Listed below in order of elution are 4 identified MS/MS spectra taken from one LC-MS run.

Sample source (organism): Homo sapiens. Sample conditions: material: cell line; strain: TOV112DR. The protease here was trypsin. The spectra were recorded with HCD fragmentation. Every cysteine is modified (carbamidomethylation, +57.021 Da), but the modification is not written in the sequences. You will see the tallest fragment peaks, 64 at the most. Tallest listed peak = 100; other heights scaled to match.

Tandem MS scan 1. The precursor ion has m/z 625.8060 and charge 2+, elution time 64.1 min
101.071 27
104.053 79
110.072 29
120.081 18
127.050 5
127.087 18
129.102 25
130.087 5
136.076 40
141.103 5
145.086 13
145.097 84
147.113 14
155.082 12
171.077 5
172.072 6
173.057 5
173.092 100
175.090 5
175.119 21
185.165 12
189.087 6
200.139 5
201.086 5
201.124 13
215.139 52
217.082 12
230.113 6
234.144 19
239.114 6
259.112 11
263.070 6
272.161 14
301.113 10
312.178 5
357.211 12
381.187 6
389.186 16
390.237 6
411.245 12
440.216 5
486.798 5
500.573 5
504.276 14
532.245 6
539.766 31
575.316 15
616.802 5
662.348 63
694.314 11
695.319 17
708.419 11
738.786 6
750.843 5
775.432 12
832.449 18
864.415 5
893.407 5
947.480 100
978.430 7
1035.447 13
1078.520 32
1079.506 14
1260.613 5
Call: TAMN[Deamidated]GISANGVSK
Confidence: near certain, 99%
Theoretical neutral mass: 1249.5973 Da
Species: Homo sapiens
Peaks accounted for:
147.113,y1
234.144,y2
390.237,y4
504.276,y5
575.316,y6
662.348,y7
775.432,y8
832.449,y9
947.480,y10
1078.520,y11
539.766,y11(2+)
173.092,b2
129.102,y1-18
130.087,y1-17
155.082,b2-18
145.097,a2
616.802,prec-18(2+)
172.072,NG internal
173.057,N[Deamidated]G internal
201.124,IS internal
272.161,ISA internal
104.053,immonium M

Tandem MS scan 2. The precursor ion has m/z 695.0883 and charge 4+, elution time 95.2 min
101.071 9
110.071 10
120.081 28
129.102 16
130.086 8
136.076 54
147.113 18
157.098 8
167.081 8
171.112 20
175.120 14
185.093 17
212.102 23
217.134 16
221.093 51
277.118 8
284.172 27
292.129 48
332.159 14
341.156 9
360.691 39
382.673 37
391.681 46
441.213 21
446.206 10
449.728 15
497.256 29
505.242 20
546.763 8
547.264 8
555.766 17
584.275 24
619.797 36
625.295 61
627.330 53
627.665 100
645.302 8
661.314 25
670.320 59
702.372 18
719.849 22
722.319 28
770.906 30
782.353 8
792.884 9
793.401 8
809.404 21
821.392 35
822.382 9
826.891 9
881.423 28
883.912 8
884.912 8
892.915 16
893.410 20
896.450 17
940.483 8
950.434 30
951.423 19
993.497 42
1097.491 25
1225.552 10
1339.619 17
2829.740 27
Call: DRNHSATVQTGATPFSNPSLAPEDHK
Confidence: near certain, 99%
Theoretical neutral mass: 2776.3165 Da
Species: Homo sapiens
Peaks accounted for:
147.113,y1
284.172,y2
625.295,y5
809.404,y7
896.450,y8
993.497,y9
497.256,y9(2+)
719.849,y13(2+)
884.912,y17(2+)
341.156,b6(2+)
782.353,b7
391.681,b7(2+)
881.423,b8
441.213,b8(2+)
505.242,b9(2+)
555.766,b10(2+)
584.275,b11(2+)
619.797,b12(2+)
1339.619,b13
670.320,b13(2+)
892.915,b17(2+)
129.102,y1-18
130.086,y1-17
382.673,b7-18(2+)
546.763,b10-18(2+)
661.314,b13-18(2+)
826.891,b16-18(2+)
883.912,b17-18(2+)
157.098,PS-28 internal
167.081,PS-18 internal
185.093,PS internal
212.102,NP internal
332.159,PFS internal
101.071,immonium Q
110.071,immonium H
120.081,immonium F
547.264,b10-18(2+) 13C
893.410,b17(2+) 13C
Probably co-isolated: YGAFEVTEDTEK, charge 2, m/z 694.82; its peaks: b2 221.093, b3 292.129, y6 722.319, y8 950.434, y9 1097.491, y11 1225.552

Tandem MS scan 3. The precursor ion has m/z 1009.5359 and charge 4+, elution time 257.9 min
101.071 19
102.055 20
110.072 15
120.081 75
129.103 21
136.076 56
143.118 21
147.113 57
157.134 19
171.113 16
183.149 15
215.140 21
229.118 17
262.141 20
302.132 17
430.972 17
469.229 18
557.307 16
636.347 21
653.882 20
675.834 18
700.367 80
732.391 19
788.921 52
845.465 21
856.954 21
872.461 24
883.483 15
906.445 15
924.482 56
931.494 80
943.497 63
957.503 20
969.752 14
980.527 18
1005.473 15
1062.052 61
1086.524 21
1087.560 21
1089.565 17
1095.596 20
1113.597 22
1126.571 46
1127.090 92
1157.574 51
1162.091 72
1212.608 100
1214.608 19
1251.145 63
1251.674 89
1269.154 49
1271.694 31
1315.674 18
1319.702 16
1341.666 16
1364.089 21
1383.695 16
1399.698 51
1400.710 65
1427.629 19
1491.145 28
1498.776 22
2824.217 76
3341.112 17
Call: IAGILHYYPLEEVLTAEYLLEEFRPDLIEMVLDK
Confidence: very likely, 90%
Theoretical neutral mass: 4034.1002 Da
Species: Homo sapiens
Peaks accounted for:
147.113,y1
262.141,y2
980.527,y16(2+)
1062.052,y17(2+)
1126.571,y18(2+)
1162.091,y19(2+)
1212.608,y20(2+)
1269.154,y21(2+)
931.494,b8
1399.698,b12
700.367,b12(2+)
1498.776,b13
856.954,b15(2+)
943.497,y8-17
883.483,b16-18(2+)
157.134,a2
302.132,TAE internal
469.229,PLEE internal
102.055,immonium E
110.072,immonium H
120.081,immonium F
136.076,immonium Y
1400.710,b12 13C

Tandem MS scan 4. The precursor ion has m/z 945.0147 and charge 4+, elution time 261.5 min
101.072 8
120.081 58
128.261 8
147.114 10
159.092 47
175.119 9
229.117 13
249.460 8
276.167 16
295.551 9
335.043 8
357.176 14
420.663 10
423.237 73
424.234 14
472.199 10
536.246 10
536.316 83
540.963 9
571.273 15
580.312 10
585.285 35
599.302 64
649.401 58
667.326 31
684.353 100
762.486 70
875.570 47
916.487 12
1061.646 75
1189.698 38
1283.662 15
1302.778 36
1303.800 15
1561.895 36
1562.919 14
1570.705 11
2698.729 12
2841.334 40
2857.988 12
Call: LDLENVPATITDIFGASQDTLSTALQWLLLLFTR as its M+1 isotope
Confidence: very likely, 90%
Theoretical neutral mass: 3775.0084 Da
Species: Homo sapiens
Peaks accounted for:
175.119,y1
276.167,y2
423.237,y3
536.316,y4
649.401,y5
762.486,y6
875.570,y7
1061.646,y8
1189.698,y9
1302.778,y10
1561.895,y13
916.487,y33(4+)
229.117,b2
585.285,b5
684.353,b6
667.326,b6-17
357.176,LEN internal
472.199,DLEN internal
599.302,PATITD internal
101.072,immonium Q
120.081,immonium F
159.092,immonium W